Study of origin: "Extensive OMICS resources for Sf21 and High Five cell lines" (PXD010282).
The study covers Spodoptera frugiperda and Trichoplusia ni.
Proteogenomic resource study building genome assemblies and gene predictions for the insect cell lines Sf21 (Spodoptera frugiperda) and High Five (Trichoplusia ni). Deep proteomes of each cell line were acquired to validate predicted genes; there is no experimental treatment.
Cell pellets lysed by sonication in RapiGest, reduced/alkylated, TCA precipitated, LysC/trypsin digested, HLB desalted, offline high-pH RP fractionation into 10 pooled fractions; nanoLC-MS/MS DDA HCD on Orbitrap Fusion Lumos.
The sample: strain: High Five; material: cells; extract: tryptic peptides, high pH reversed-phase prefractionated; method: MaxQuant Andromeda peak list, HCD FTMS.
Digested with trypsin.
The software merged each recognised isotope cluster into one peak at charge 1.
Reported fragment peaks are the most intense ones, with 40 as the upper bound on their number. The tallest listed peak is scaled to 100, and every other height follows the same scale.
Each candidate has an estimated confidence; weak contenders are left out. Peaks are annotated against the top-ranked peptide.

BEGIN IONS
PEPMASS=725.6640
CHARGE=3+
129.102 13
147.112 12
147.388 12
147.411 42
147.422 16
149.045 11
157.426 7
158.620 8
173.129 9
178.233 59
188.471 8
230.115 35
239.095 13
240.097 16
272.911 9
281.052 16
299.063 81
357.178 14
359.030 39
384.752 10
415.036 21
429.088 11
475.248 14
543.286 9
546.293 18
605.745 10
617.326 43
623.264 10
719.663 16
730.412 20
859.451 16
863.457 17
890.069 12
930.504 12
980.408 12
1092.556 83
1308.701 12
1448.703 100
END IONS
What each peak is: y1-H2O at 129.102 | y1 at 147.112 | b2-NH3 at 240.097 | y4 at 475.248 | y5 at 546.293 | y6 at 617.326 | parent-H2O+++ at 719.663 | y7 at 730.412 | y8 at 859.451 | y9 at 930.504
Peptide candidates:
1. QQENSHWSM(ox)TAELAAAQEK, 0.90
Modifications: oxidation on M9; Molecular formula: C90H139N27O34S; Precursor neutral mass: 2173.970 Da; Order not fixed by the main ion series: Q1-T10, A16-E18